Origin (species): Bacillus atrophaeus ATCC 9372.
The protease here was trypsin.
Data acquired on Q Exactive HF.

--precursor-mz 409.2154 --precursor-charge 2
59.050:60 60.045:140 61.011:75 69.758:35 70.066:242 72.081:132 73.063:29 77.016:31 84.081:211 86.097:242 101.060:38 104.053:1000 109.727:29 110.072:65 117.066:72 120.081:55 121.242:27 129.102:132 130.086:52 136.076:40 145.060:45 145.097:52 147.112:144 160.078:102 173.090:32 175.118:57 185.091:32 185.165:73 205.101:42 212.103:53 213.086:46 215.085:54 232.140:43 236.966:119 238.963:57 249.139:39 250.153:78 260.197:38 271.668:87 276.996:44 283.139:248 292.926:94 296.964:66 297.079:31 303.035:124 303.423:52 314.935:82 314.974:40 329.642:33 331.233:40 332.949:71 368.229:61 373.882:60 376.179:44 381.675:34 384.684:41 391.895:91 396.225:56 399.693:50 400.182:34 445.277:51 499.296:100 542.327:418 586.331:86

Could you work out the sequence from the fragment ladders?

Precursor: m/z 409.2154; charge: 2+; neutral mass: 816.416 Da.

y-ion series, C-terminus onward, starting at 19.018 (water plus a proton):
y1 147.112: +128.094 = K
y2 260.197: +113.085 = L/I
y3 331.233: +71.036 = A
y4 445.277: +114.044 = N
y5 542.327: +97.050 = P
Step from the last y ion to MH+: 275.10 = a mass that would fit M(+15.99) + Q

The steps fix [275.10 Da]PNALK, where a mass stands for residues that they leave open. L is written for L/I.

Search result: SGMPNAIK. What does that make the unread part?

Gap 275.10 -> SGM (275.094)
The whole peptide comes to 816.416 Da, against 816.416 measured.

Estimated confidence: almost certain
Labelled peaks:
- 104.05: immonium M
- 542.33: y5
- 283.14: internal-PNA
- 70.07: immonium P
- 86.10: immonium L/I
- 84.08: immonium K-NH3
- 147.11: y1
- 60.05: a1
- 129.10: y1-H2O
- 271.67: y5^2
- 117.07: a2
- 396.23: internal-PNAI
- 212.10: internal-PN
- 130.09: y1-NH3
- 445.28: y4
- 145.06: b2
- 331.23: y3
- 260.20: y2